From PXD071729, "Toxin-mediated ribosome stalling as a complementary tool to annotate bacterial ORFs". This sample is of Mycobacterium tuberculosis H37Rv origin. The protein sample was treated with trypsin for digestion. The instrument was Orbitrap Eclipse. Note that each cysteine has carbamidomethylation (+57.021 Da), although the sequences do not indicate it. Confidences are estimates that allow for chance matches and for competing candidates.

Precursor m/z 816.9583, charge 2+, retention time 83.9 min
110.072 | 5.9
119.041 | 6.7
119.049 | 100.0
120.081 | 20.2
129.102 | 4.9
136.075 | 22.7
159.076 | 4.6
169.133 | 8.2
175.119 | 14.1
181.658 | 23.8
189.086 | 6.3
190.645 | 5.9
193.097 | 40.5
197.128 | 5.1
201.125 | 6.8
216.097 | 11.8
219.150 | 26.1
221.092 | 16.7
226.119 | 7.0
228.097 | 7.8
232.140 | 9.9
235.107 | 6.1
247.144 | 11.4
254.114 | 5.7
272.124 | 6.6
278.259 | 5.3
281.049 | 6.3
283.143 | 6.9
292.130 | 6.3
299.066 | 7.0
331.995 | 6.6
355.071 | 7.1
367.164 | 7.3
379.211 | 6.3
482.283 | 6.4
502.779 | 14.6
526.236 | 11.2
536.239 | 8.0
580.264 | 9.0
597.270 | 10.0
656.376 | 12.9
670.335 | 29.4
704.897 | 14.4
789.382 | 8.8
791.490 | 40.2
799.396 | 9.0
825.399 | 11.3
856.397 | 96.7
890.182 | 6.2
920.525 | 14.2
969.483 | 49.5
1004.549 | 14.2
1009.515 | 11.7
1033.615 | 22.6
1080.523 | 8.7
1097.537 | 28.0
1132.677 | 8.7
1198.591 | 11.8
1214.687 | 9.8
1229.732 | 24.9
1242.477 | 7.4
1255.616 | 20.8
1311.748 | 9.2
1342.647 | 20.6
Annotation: 175.12: y1 | 482.28: y4 | 791.49: y7 | 920.53: y8 | 1033.62: y9 | 1132.68: y10 | 1229.73: y11 | 189.09: b2 | 272.12: b3-18 | 825.40: b8-17 | 110.07: imm(H)
What it could be:
1. STTNPVLEPLVAVHR - confident, 99%
Molecular formula: C72H121N21O22 | Precursor mass error: +1.6 ppm | From protein: Bifunctional (p)ppGpp synthase/hydrolase RelA (relA, P9WHG9)
Likely also present: GYASGTQLGEGSFFGR [z=2] - 221.09: b2 | 232.14: y2 | 292.13: b3 | 379.21: y3 | 856.40: y8 | 969.48: y9 | 1097.54: y10 | 1198.59: y11